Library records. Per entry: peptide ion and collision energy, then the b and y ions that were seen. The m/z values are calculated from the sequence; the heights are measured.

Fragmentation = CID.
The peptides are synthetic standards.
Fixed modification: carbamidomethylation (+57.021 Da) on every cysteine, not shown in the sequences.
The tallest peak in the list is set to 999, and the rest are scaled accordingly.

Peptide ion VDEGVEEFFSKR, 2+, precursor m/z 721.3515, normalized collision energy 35
215.10 20 b_2
303.21 30 y_2
344.15 10 b_3
390.25 80 y_3
401.17 80 b_4
471.74 60 y_7++
500.24 30 b_5
521.27 30 y_8++
537.31 170 y_4
549.78 250 y_9++
614.30 999 y_10++
629.28 20 b_6
671.82 270 y_11++
684.38 230 y_5
758.32 30 b_7
813.43 300 y_6
905.39 20 b_8
942.47 619 y_7
1041.54 60 y_8
1052.46 20 b_9
1098.56 140 y_9
1139.49 10 b_10
1227.60 50 y_10
1267.58 20 b_11

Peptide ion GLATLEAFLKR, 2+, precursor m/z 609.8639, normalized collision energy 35
175.12 40 y_1
242.15 50 b_3
303.21 90 y_2
317.71 10 y_5++
343.20 100 b_4
382.23 30 y_6++
416.30 150 y_3
438.77 250 y_7++
456.28 70 b_5
489.29 509 y_8++
522.81 70 b_10++
524.81 899 y_9++
563.37 370 y_4
581.35 130 y_10++
585.32 60 b_6
634.40 669 y_5
656.36 30 b_7
763.45 999 y_6
803.43 60 b_8
876.53 509 y_7
916.51 50 b_9
977.58 280 y_8
1044.61 20 b_10
1048.61 170 y_9

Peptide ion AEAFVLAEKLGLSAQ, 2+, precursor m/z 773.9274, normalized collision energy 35
272.12 50 b_3
305.15 220 y_3
418.23 160 y_4
419.19 110 b_4
458.76 10 y_9++
475.25 160 y_5
515.30 10 y_10++
518.26 200 b_5
588.34 230 y_6
621.86 80 b_12++
631.34 380 b_6
638.37 20 y_12++
665.37 180 b_13++
673.89 20 y_13++
700.89 250 b_14++
702.38 440 b_7
716.43 360 y_7
831.42 440 b_8
845.47 470 y_8
916.51 569 y_9
959.52 250 b_9
1029.59 480 y_10
1072.60 519 b_10
1128.66 130 y_11
1129.63 500 b_11
1242.71 999 b_12
1275.73 20 y_12
1329.74 210 b_13
1400.78 220 b_14